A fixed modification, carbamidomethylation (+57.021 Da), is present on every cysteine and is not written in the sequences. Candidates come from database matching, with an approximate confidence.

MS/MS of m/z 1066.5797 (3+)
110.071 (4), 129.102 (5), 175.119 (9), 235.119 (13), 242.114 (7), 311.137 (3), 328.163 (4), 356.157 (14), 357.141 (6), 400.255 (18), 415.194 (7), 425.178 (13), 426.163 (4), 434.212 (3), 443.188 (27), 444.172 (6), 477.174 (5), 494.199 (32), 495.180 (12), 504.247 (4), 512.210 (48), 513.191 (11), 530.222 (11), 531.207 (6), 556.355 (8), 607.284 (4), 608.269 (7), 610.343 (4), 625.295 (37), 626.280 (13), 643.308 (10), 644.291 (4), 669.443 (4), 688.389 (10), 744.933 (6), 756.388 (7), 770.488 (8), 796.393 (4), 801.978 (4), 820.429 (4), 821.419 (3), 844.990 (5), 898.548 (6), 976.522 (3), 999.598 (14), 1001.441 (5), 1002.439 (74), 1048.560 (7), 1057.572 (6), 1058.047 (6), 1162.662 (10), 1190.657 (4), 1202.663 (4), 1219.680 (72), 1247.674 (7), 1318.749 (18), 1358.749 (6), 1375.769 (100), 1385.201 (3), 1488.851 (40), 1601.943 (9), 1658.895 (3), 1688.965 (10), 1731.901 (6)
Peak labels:
- y1-H2O, 129.102
- internal VNN, 328.163
- y4, 400.255
- internal VNNS, 415.194
- y5, 556.355
- y11 2+, 610.343
- y6, 669.443
- y13 2+, 688.389
- y14 2+, 744.933
- y7, 770.488
- y16 2+, 844.990
- y8, 898.548
- y9, 999.598
- y10, 1162.662
- y11-NH3, 1202.663
- y11, 1219.680
- y12, 1318.749
- y13-NH3, 1358.749
- y13, 1375.769
- y14, 1488.851
- y15, 1601.943
- y16, 1688.965
Peptide candidates: {"(pyro)-QLDPTASISAKVNNSSLIGVGYTQTLRPGVK": 0.90}
Elemental formula: C140H233N39O46 | Cleavages seen: 13 of 30 | Source protein: Non-selective voltage-gated ion channel VDAC2 (VDAC2, P45880) | Location: 237-267 | Taxon: Homo sapiens | Measured neutral mass: 3196.717 Da

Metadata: Species of origin: Homo sapiens. Sample conditions: clinical group: histologically normal; time: adult; material: frontal cortex; extract: basic reversed-phase peptide fractionation; method: basic reversed-phase fractionation, LTQ Orbitrap Elite; fraction: 01. Fragmentation mode: HCD.